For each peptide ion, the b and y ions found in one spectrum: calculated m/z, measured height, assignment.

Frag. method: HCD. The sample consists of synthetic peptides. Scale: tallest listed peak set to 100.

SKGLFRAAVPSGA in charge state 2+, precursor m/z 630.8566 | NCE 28
147.08 4 y_2
216.13 12 b_2
234.11 5 y_3
273.16 1 b_3
331.16 100 y_4
386.24 2 b_4
430.23 7 y_5
465.78 10 b_9(2+)
514.31 16 b_10(2+)
523.29 2 y_11(2+)
557.82 12 b_11(2+)
586.33 18 b_12(2+)
587.34 5 y_12(2+)
689.41 2 b_6
728.40 4 y_8
831.48 7 b_8
875.47 7 y_9
930.55 94 b_9
988.56 3 y_10
1045.58 21 y_11
1114.64 2 b_11

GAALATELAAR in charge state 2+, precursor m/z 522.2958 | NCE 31
129.07 11 b_2
175.12 12 y_1
200.10 71 b_3
246.16 6 y_2
313.19 14 b_4
317.19 9 y_3
330.69 1 y_6(2+)
384.22 7 b_5
422.75 2 y_8(2+)
430.28 16 y_4
458.27 2 y_9(2+)
485.27 2 b_6
559.32 17 y_5
614.31 1 b_7
660.37 69 y_6
731.40 100 y_7
844.49 25 y_8
915.53 7 y_9

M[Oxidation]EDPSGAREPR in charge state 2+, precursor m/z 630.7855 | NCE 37
175.12 6 y_1
272.17 55 y_2
277.09 2 b_2
343.19 1 y_6(2+)
392.11 2 b_3
435.23 100 y_8(2+)
492.75 4 y_9(2+)
557.27 1 y_10(2+)
869.46 2 y_8
989.40 3 b_9

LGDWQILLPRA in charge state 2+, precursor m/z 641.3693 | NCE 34
171.11 36 b_2
286.14 31 b_3
343.21 69 y_3
456.29 57 y_4
472.22 9 b_4
569.38 100 y_5
600.28 15 b_5
682.46 91 y_6
713.36 11 b_6
810.52 70 y_7
826.45 6 b_7
996.60 16 y_8
1111.63 16 y_9
1168.65 40 y_10

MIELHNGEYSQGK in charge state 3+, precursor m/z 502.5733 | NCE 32
147.11 8 y_1
204.13 35 y_2
245.13 19 b_2
332.19 9 y_3
374.17 2 b_3
419.22 24 y_4
441.70 2 y_8(2+)
510.23 100 y_9(2+)
566.77 36 y_10(2+)
582.29 26 y_5
624.32 1 b_5
631.29 59 y_11(2+)
680.30 7 b_12(2+)
687.84 73 y_12(2+)
711.33 8 y_6
768.35 39 y_7
882.40 62 y_8
924.42 3 b_8
1019.45 19 y_9
1132.54 5 y_10

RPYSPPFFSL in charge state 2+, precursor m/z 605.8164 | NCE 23
132.10 10 y_1
219.13 85 y_2
254.16 4 b_2
301.16 5 b_5(2+)
349.68 13 b_6(2+)
366.20 20 y_3
417.22 5 b_3
423.22 11 b_7(2+)
496.75 57 b_8(2+)
504.26 22 b_4
540.27 89 b_9(2+)
601.31 2 b_5
610.32 3 y_5
707.38 19 y_6
794.41 3 y_7
845.43 92 b_7
992.50 100 b_8
1079.53 17 b_9

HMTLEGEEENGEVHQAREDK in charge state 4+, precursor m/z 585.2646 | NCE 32
147.11 11 y_1
262.14 13 y_2
269.11 56 b_2
306.64 11 b_5(2+)
328.17 2 y_8(3+)
335.15 7 b_6(2+)
370.15 40 b_3
373.69 4 y_6(2+)
390.20 4 y_10(3+)
391.18 2 y_3
442.22 27 y_7(2+)
483.24 73 b_4
491.76 24 y_8(2+)
547.28 9 y_4
556.28 11 y_9(2+)
584.79 100 y_10(2+)
612.28 84 b_5
618.32 18 y_5
641.81 2 y_11(2+)
669.30 69 b_6
706.33 2 y_12(2+)
746.38 29 y_6
798.35 69 b_7
883.44 29 y_7
927.39 27 b_8
928.41 13 y_16(2+)
982.51 4 y_8
1168.57 4 y_10